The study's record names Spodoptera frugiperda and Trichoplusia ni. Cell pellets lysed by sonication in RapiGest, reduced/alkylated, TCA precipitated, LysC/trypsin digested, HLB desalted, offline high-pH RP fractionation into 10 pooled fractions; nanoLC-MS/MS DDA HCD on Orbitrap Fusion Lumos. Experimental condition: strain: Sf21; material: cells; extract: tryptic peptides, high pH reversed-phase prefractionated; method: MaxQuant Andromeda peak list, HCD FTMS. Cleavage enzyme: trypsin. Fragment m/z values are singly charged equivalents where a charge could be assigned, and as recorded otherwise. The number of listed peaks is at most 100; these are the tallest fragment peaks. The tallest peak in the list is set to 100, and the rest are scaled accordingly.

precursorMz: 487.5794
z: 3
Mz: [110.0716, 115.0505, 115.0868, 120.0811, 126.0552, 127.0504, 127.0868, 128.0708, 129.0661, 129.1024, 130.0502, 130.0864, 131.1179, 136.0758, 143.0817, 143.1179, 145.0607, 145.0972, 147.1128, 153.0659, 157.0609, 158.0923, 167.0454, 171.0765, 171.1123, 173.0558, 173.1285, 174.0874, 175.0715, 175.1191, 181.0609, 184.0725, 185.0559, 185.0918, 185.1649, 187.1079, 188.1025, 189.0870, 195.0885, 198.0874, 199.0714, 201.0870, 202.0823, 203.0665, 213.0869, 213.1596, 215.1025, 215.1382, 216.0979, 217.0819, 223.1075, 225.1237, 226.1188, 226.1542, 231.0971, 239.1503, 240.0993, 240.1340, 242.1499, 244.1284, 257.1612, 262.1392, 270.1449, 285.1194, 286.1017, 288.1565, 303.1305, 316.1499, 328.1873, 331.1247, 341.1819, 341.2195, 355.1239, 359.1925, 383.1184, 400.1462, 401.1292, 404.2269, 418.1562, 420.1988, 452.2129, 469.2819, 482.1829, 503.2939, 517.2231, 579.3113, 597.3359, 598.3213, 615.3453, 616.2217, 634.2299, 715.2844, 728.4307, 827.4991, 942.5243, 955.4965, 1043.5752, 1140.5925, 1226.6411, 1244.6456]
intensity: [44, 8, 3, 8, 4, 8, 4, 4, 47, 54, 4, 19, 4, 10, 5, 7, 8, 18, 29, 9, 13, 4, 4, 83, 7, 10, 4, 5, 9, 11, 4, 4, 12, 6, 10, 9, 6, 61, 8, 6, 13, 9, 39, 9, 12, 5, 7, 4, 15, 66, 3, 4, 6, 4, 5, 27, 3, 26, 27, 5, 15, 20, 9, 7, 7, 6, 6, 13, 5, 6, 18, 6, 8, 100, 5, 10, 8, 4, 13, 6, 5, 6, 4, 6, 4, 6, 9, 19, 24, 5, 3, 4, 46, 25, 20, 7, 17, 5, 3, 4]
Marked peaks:
m/z 147.1128: y1
m/z 262.1392: y2
m/z 359.1925: y3
m/z 615.3453: y5
m/z 728.4307: y6
m/z 827.4991: y7
m/z 942.5243: y8
m/z 1043.5752: y9
m/z 579.3113: y10^2
m/z 1244.6456: y11
m/z 217.0819: b2
m/z 418.1562: b4
m/z 634.2299: b6
m/z 129.1024: y1-H2O
m/z 130.0864: y1-NH3
m/z 244.1284: y2-H2O
m/z 341.1819: y3-H2O
m/z 597.3359: y5-H2O
m/z 598.3213: y5-NH3
m/z 1140.5925: y10-NH3
m/z 1226.6411: y11-H2O
m/z 199.0714: b2-H2O
m/z 286.1017: b3-H2O
m/z 400.1462: b4-H2O
m/z 401.1292: b4-NH3
m/z 616.2217: b6-H2O
m/z 715.2844: b7-H2O
m/z 189.0870: a2
m/z 174.0874: internal SN-CO
m/z 175.0715: internal DS-CO
m/z 184.0725: internal SN-H2O
m/z 185.0559: internal DS-H2O
m/z 185.0918: internal PD-CO
m/z 185.1649: internal VI-CO
m/z 187.1079: internal DV-CO
m/z 188.1025: internal NT-CO
m/z 198.0874: internal NT-H2O
m/z 202.0823: internal SN
m/z 203.0665: internal DS
m/z 213.0869: internal PD
m/z 213.1596: internal VI
m/z 215.1025: internal DV
m/z 216.0979: internal NT
m/z 226.1542: internal KP
m/z 242.1499: internal IQ
m/z 257.1612: internal QK
m/z 285.1194: internal SNT-H2O
m/z 303.1305: internal SNT
m/z 316.1499: internal TDV
m/z 328.1873: internal DVI
m/z 331.1247: internal NTD
m/z 341.2195: internal VIQ
Peptide: TDSNTDVIQKPDK, secure, 99%
Modified residues: none; Chemical formula: C60H101N17O25; Error: +0.6 ppm; Bond coverage: 10 of 12; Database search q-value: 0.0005; Order taken from the database: T1-D2, Q9-K10